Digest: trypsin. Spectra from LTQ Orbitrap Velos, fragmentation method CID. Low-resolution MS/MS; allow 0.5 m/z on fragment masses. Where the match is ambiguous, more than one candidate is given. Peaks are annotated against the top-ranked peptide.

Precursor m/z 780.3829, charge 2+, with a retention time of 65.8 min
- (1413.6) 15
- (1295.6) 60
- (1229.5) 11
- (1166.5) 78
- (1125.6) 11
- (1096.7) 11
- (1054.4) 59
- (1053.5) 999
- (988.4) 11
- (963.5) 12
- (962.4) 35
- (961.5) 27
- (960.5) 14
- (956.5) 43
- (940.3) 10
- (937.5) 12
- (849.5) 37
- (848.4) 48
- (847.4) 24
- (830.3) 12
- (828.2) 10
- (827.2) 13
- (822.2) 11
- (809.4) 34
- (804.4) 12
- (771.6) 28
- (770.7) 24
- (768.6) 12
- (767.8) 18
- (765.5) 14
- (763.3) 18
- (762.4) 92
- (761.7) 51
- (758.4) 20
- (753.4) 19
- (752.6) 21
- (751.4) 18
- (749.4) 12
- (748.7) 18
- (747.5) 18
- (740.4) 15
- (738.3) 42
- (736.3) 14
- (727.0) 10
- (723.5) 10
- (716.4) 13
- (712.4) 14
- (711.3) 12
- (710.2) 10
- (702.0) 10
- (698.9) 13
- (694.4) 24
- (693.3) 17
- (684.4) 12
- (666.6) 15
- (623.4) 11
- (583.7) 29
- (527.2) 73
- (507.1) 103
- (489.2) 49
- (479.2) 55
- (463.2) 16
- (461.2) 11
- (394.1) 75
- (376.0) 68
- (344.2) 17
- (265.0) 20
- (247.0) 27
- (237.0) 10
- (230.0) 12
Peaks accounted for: 738.3 y6, 809.4 y7, 956.5 y8, 1053.5 y9, 527.2 y9^2, 1166.5 y10, 583.7 y10^2, 1295.6 y11, 265.0 b2, 394.1 b3, 507.1 b4, 247.0 b2-18, 376.0 b3-18, 489.2 b4-18, 479.2 a4, 1054.4 y9 iso1
Candidate: YTELPFADEYALK (99%)
PTMs: none | Formula: C74H106N14O23 | Theoretical neutral mass: 1558.7555 Da | Precursor error: -2.7 ppm | Intensity explained: 65% | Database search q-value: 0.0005 | Observed mass: 1558.751 Da | Stretches of unproven order: Y1-T2, D8-K13